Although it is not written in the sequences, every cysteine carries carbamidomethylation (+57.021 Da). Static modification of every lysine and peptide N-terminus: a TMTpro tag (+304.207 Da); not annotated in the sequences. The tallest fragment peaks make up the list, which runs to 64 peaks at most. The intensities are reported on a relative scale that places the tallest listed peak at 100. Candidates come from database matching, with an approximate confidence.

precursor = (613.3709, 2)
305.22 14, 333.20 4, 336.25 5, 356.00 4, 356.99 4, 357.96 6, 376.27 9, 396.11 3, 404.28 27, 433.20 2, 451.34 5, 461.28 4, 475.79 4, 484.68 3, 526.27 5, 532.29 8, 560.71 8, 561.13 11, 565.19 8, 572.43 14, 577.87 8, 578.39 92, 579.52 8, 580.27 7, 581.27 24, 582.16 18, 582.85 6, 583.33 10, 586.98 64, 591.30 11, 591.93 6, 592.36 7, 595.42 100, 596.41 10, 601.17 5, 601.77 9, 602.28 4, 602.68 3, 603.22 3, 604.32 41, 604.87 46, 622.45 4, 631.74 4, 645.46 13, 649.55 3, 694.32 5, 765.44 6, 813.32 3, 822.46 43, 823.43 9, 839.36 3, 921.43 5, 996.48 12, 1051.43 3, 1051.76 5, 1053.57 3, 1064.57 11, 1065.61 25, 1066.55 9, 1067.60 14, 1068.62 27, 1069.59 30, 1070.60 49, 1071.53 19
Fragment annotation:
ion	m/z
y5	581.27
y6 +L	694.32
y7 +A	765.44
y8 +G	822.46
b1 +V	404.28
b2 +G	461.28
b3 +A	532.29
b4 +L	645.46
b8	1051.76
y3-NH3	396.11
a1	376.27
a2	433.20
precursor-H2O^2	604.32
y8 M+1	823.43
Best match: VGALPAHTR, 0.99
Mods: only the fixed ones
Theoretical neutral mass: 1224.7263 Da
Intensity explained: 21%
Backbone bonds with an ion: 5 of 8
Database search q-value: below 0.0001
Source protein: Aldehyde dehydrogenase (KY5_0939c, A0A291Q385)
Residues whose order the peaks leave open: P5-T8

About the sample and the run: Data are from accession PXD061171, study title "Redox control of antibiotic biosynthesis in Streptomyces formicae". Species of origin: Streptomyces formicae. Digestion protease: trypsin. The measurements used Orbitrap Eclipse as the mass spectrometer and CID for fragmentation. Fragment tolerance: 0.5 m/z.